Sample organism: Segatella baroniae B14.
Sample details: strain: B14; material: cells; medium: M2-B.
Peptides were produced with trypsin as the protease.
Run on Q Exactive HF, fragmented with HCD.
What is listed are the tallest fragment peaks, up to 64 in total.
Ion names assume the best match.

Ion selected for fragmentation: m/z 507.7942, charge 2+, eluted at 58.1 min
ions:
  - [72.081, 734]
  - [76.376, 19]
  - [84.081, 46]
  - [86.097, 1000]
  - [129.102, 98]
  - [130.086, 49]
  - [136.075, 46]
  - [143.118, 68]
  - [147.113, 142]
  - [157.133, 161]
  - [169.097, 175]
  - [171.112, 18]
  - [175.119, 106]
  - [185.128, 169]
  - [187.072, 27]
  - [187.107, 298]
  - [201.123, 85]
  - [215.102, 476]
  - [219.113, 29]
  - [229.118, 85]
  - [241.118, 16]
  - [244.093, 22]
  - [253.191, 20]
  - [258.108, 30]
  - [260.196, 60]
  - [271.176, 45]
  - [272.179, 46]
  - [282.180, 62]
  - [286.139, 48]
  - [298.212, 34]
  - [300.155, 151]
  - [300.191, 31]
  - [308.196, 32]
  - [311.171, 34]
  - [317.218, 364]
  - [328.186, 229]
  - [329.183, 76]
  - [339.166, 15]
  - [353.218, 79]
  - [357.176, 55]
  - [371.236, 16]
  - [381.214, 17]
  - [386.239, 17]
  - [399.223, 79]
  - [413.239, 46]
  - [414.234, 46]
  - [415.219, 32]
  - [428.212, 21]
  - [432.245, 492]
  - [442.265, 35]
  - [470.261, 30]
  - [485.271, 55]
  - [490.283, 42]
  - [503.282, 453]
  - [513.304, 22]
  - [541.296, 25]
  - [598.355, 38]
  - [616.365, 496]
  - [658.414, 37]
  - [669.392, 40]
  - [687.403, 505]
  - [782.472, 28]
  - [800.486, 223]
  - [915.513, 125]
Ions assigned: 147.113 -> y1 +K; 260.196 -> y2 +L; 317.218 -> y3 +G; 432.245 -> y4 +N[Deamidated]; 503.282 -> y5 +A; 616.365 -> y6 +L; 687.403 -> y7 +A; 800.486 -> y8 +L; 915.513 -> y9 +D; 215.102 -> b2 +VD; 328.186 -> b3 +L; 399.223 -> b4 +A; 129.102 -> y1-H2O; 130.086 -> y1-NH3; 414.234 -> y4-H2O; 415.219 -> y4-NH3; 381.214 -> b4-H2O; 187.107 -> a2; 300.191 -> a3; 143.118 -> int. GL-CO; 157.133 -> int. LA-CO; 171.112 -> int. GL; 185.128 -> int. LA; 187.072 -> int. AN[Deamidated]; 201.123 -> int. DL-CO; 229.118 -> int. DL; 244.093 -> int. AN[Deamidated]G; 286.139 -> int. N[Deamidated]GL; 298.212 -> int. LAL; 300.155 -> int. DLA; 357.176 -> int. LAN[Deamidated]G; 413.239 -> int. DLAL; 72.081 -> immonium V; 84.081 -> immonium K-NH3; 86.097 -> immonium L/I
Best hit: VDLALAN[Deamidated]GLK (almost certain)
Elemental formula: C45H79N11O15 | Matched intensity: 85% | Cleavages seen: 9 of 9 | Protein: Triosephosphate isomerase (tpiA_2, D8DVS6) | Protein positions: 114-123 | Neutral mass: 1013.574 Da | Order not fixed by the main ion series: none